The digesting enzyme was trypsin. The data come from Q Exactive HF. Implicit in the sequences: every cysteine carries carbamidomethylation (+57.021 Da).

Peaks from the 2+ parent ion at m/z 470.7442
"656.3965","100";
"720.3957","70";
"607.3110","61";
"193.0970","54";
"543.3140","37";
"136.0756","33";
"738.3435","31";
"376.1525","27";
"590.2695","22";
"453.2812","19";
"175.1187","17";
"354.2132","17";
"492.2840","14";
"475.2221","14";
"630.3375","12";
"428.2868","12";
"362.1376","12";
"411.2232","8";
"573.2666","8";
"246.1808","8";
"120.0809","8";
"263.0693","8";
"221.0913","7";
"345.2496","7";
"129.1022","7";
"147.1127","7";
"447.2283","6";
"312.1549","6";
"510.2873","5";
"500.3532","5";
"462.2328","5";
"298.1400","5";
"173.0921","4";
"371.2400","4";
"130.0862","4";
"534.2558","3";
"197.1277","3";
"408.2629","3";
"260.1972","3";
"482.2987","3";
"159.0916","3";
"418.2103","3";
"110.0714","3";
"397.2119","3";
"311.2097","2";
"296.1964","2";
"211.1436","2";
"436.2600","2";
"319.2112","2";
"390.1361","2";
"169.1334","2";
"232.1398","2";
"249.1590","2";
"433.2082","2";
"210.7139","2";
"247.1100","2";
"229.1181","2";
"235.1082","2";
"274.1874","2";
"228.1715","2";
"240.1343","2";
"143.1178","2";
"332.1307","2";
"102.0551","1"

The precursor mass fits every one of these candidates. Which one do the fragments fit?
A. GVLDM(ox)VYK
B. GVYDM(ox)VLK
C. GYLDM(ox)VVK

Candidate C: GYLDM(ox)VVK.

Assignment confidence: 99%
Peak assignments:
y1-H2O+ 129.1022
y1-NH3+ 130.0862
imm(Y) 136.0756
y1+ 147.1127
a2+ 193.0970
b2+ 221.0913
y2-H2O+ 228.1715
y2+ 246.1808
y3+ 345.2496
DM(ox)V internal 362.1376
LDM(ox) internal 376.1525
y4-CH4SO+ 428.2868
parent-NH3++ 462.2328
LDM(ox)V internal 475.2221
y4+ 492.2840
y5-CH4SO+ 543.3140
y5+ 607.3110
y6-CH4SO+ 656.3965
y6+ 720.3957